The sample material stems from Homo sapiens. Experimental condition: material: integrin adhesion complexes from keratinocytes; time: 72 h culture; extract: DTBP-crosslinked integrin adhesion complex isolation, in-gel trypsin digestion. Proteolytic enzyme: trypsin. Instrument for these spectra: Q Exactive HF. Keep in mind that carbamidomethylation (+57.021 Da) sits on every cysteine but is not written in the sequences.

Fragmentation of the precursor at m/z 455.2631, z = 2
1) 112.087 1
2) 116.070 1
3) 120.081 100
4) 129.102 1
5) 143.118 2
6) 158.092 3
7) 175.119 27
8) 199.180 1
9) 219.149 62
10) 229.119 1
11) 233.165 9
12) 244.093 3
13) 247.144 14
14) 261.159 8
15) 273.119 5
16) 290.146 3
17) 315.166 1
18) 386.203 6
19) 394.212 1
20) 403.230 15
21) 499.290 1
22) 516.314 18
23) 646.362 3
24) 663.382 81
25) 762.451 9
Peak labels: 175.119 y1 +R, 290.146 y2 +D, 403.230 y3 +L, 516.314 y4 +L, 663.382 y5 +F, 762.451 y6 +V, 247.144 b2 +FV, 394.212 b3 +F, 158.092 y1-NH3, 273.119 y2-NH3, 386.203 y3-NH3, 499.290 y4-NH3, 646.362 y5-NH3, 219.149 a2, 229.119 internal LD, 233.165 internal FL-CO, 261.159 internal FL, 112.087 imm(R-NH3), 120.081 imm(F)
Shortlist:
* FVFLLDR (confidence 99%)
PTMs: none
Monoisotopic mass: 908.5120 Da
Precursor error: -0.4 ppm
Backbone bonds with an ion: 6 of 6
Species: Homo sapiens
Measured neutral mass: 908.512 Da
Order not shown by the fragments: none